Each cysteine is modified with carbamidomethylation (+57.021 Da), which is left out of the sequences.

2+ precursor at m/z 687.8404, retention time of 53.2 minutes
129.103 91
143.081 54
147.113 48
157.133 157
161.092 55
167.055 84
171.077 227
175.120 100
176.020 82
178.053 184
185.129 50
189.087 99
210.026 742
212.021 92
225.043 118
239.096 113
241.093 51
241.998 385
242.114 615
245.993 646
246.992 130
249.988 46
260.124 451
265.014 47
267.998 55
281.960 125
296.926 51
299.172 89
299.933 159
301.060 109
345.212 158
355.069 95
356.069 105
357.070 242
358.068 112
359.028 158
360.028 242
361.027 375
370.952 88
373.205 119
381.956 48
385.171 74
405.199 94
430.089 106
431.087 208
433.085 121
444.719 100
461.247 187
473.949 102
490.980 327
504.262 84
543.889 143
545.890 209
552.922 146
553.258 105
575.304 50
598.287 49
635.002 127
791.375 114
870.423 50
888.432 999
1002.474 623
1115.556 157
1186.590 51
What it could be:
* STAINPSEAVEEK (99%)
Mods: none; Cleavages seen: 9 of 12; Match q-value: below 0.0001; Precursor neutral mass: 1373.666 Da
Peak labels: [(129.103, "y1-H2O"), (147.113, "y1"), (161.092, "a2"), (171.077, "b2-H2O"), (189.087, "b2"), (242.114, "b3-H2O"), (260.124, "b3"), (299.172, "int. AIN"), (345.212, "a4"), (373.205, "b4"), (385.171, "int. PSEA"), (405.199, "y3"), (444.719, "y8^2+"), (504.262, "y4"), (575.304, "y5"), (791.375, "y7"), (870.423, "y8-H2O"), (888.432, "y8"), (1002.474, "y9"), (1115.556, "y10"), (1186.590, "y11")]

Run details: The digesting enzyme was trypsin. The instrument was Q Exactive.